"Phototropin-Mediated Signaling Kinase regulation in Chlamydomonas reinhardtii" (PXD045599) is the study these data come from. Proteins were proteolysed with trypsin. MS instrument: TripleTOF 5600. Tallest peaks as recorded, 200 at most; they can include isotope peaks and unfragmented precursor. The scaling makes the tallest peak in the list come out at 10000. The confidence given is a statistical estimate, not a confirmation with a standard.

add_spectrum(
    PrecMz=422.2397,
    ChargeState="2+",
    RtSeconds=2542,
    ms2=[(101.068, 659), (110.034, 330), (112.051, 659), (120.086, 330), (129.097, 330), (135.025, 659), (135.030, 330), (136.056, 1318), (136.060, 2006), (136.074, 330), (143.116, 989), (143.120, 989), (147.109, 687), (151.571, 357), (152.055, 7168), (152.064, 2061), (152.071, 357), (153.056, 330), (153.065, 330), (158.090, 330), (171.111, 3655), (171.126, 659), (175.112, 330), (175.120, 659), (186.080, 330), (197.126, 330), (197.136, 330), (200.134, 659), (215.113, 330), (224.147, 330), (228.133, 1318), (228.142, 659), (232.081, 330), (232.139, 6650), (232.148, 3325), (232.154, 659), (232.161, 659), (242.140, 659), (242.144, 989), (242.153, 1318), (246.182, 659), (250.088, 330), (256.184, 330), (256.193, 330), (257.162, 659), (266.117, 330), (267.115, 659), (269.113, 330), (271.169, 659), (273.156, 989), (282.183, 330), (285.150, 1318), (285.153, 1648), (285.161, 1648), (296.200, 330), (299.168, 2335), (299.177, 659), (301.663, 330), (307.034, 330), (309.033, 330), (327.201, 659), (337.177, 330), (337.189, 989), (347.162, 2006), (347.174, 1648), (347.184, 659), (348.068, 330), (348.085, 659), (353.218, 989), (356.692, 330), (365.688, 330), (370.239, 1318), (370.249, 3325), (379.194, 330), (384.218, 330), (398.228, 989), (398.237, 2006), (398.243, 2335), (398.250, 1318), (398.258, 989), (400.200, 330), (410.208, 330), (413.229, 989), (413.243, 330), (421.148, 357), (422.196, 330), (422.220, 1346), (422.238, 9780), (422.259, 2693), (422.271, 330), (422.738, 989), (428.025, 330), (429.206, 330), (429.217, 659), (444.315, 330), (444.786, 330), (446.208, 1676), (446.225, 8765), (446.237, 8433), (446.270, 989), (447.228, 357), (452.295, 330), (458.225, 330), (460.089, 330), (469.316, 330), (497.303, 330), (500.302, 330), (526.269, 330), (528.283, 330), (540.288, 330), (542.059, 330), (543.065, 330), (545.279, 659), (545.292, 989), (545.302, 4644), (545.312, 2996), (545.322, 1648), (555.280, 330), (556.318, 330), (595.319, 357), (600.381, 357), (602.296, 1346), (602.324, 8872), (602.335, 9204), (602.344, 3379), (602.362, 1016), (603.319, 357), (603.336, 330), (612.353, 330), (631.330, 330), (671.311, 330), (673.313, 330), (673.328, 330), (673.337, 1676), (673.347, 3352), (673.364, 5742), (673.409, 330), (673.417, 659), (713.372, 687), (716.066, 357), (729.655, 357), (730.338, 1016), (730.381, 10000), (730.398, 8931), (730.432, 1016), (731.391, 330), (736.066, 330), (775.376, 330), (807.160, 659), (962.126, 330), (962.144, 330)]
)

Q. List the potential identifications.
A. LGAGVVDGR, probability 0.99

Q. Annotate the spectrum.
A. [(143.116, "a2"), (158.090, "y1-NH3"), (171.111, "b2"), (175.120, "y1"), (215.113, "y2-NH3"), (228.133, "int. AGV"), (232.139, "y2"), (242.153, "b3"), (273.156, "y5²⁺"), (285.153, "int. GAGV"), (299.168, "b4"), (301.663, "y6²⁺"), (327.201, "int. AGVV"), (337.189, "y7²⁺"), (347.162, "y3"), (356.692, "y8-H2O²⁺"), (365.688, "y8²⁺"), (398.237, "b5"), (413.229, "parent-H2O²⁺"), (422.238, "parent²⁺"), (422.738, "parent²⁺ isotope"), (429.217, "y4-NH3"), (446.237, "y4"), (497.303, "b6"), (528.283, "y5-NH3"), (545.302, "y5"), (602.324, "y6"), (673.364, "y7"), (730.381, "y8"), (731.391, "y8 isotope")]

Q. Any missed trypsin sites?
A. No missed sites.

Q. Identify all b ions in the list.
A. b2, b3, b4, b5 and b6.

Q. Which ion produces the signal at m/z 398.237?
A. m/z 398.237 corresponds to b5, i.e. the first 5 residues (LGAGV), charge 1+.